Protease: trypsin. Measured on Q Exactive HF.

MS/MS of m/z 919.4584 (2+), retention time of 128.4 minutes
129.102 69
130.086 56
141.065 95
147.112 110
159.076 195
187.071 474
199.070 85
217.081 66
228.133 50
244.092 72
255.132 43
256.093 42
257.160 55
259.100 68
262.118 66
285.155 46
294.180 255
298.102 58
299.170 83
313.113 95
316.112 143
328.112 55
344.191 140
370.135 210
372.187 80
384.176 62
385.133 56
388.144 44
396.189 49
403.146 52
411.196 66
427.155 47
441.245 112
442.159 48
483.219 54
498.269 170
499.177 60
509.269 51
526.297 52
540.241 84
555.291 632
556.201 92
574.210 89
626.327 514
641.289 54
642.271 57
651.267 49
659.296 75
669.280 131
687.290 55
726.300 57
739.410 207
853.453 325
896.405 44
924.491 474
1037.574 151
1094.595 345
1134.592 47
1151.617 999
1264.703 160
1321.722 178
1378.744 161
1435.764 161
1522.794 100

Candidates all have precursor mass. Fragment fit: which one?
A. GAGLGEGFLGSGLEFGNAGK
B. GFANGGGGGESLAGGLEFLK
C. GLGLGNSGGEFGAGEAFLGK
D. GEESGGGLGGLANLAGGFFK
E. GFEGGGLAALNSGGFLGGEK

(D)

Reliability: firm
Assigned peaks: y1 +K (147.11); y2 +F (294.18); y3 +F (441.25); y4 +G (498.27); y5 +G (555.29); y6 +A (626.33); y7 +L (739.41); y8 +N (853.45); y9 +A (924.49); y10 +L (1037.57); y11 +G (1094.60); y12 +G (1151.62); y13 +L (1264.70); y14 +G (1321.72); y15 +G (1378.74); y16 +G (1435.76); y17 +S (1522.79); b2 +GE (187.07); b3 +E (316.11); b4 +S (403.15); b7 +GGG (574.21); b8 +L (687.29); y1-H2O (129.10); y1-NH3 (130.09); y12-NH3 (1134.59); b3-H2O (298.10); b4-H2O (385.13); b5-H2O (442.16); b6-H2O (499.18); b7-H2O (556.20); b8-H2O (669.28); b9-H2O (726.30); b11-H2O (896.41); a2 (159.08); a8 (659.30); internal ES-H2O (199.07); internal ES (217.08); internal NL (228.13); internal GGF (262.12); internal GGGL (285.16); internal LAN (299.17)